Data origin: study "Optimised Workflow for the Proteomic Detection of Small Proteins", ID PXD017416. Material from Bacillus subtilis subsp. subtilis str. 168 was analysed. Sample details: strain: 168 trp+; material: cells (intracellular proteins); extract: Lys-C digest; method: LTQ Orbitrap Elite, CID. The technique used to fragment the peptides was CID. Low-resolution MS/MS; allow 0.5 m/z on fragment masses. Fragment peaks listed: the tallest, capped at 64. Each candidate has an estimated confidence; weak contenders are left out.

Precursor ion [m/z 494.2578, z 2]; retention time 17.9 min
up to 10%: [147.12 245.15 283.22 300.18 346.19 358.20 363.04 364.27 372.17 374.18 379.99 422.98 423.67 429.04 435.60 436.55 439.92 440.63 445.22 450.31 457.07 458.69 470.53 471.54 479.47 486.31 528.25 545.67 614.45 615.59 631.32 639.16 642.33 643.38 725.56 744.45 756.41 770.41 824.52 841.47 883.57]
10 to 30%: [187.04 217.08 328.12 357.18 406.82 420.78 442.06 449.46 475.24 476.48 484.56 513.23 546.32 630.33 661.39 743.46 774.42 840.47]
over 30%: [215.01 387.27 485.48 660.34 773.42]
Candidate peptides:
1. DVINAEQAK (99%)
Elemental formula: C41H70N12O16; Monoisotopic mass: 986.5033 Da; Mass error: -2.3 ppm; Source protein: Pyridoxal 5'-phosphate synthase subunit PdxS (pdxS, P37527); Protein positions: 24-32; Measured neutral mass: 986.501 Da; Cleavage: one end was not made by the enzyme
Peak labels: 147.12: y1, 187.04: a2, 215.01: b2, 300.18: a3, 328.12: b3, 346.19: y3, 387.27: y7^2+, 475.24: y4, 485.48: precursor-18^2+, 513.23: b5, 528.25: y5-18, 546.32: y5, 660.34: y6, 661.39: y6 13C, 756.41: y7-17, 770.41: b7, 773.42: y7, 774.42: y7 13C